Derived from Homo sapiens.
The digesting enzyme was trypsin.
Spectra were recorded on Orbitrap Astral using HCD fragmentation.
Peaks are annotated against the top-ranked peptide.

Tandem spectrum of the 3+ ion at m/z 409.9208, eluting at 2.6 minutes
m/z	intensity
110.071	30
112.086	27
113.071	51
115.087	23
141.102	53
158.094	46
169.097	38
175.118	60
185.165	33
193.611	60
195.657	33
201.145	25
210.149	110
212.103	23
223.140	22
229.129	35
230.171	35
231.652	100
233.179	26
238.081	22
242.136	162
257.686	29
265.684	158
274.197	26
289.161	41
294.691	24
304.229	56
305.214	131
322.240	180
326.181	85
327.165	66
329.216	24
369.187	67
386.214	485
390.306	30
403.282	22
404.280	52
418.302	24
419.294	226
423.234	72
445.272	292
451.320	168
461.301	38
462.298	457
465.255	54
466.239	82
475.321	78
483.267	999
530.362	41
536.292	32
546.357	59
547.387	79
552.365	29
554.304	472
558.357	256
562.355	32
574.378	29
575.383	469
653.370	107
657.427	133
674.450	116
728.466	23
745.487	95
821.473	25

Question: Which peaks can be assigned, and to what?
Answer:
m/z 175.118: y1 +R
m/z 289.161: y3 +GG
m/z 386.214: y4 +P
m/z 193.611: y4++
m/z 483.267: y5 +P
m/z 242.136: y5++
m/z 554.304: y6 +A
m/z 653.370: y7 +V
m/z 462.298: b1 +(+304.21)-R(+0.98)
m/z 231.652: b1++
m/z 575.383: b2 +I
m/z 674.450: b3 +V
m/z 745.487: b4 +A
m/z 158.094: y1-NH3
m/z 369.187: y4-NH3
m/z 466.239: y5-NH3
m/z 558.357: b2-NH3
m/z 657.427: b3-NH3
m/z 329.216: b3-NH3++
m/z 728.466: b4-NH3
m/z 547.387: a2
m/z 141.102: AP-CO internal
m/z 169.097: AP internal
m/z 212.103: PGG internal
m/z 112.086: imm R-NH3
m/z 305.214: tag ion

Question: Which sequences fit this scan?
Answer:
* (+304.21)-R(+0.98)IVAPPGGR | fairly high, 90%